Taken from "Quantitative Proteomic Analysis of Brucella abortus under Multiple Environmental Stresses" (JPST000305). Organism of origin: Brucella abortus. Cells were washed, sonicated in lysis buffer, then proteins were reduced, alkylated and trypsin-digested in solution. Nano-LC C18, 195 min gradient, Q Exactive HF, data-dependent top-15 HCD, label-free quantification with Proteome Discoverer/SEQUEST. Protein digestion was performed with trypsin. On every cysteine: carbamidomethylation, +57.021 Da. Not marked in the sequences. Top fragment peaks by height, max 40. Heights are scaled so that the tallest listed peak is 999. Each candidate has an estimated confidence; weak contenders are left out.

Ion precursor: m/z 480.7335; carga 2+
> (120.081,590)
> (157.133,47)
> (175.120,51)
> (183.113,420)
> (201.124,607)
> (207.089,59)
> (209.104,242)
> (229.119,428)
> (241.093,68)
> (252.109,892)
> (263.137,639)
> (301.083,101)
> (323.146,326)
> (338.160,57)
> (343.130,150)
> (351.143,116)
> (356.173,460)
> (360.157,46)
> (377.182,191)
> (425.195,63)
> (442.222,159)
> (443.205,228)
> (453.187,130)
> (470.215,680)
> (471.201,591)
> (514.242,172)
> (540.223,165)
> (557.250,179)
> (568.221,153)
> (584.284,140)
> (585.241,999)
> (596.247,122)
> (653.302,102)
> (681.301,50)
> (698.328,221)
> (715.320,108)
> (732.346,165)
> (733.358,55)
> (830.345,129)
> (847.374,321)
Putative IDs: {"IDFAHNPF": "high"}
Mods: none
Formula: C46H61N11O12
Calculated monoisotopic mass: 959.4501 Da
Precursor error: +2.4 ppm
Share of listed intensity explained: 56%
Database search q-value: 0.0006
Source protein: Aspartate--tRNA(Asp/Asn) ligase (aspS, Q57DZ8)
Residues: 450-457
Protein's organism: Brucella abortus
Precursor neutral mass: 959.452 Da
Specificity: one end was not made by the enzyme
What each peak is:
- 120.081: Imm-F
- 201.124: a2
- 229.119: b2
- 263.137: y2
- 323.146: int. AHN
- 356.173: int. FAH
- 360.157: y3-NH3
- 377.182: y3
- 470.215: int. FAHN
- 471.201: int. DFAH
- 514.242: y4
- 584.284: b5
- 681.301: b6-NH3
- 698.328: b6
- 715.320: y6-NH3
- 732.346: y6
- 830.345: y7-NH3
- 847.374: y7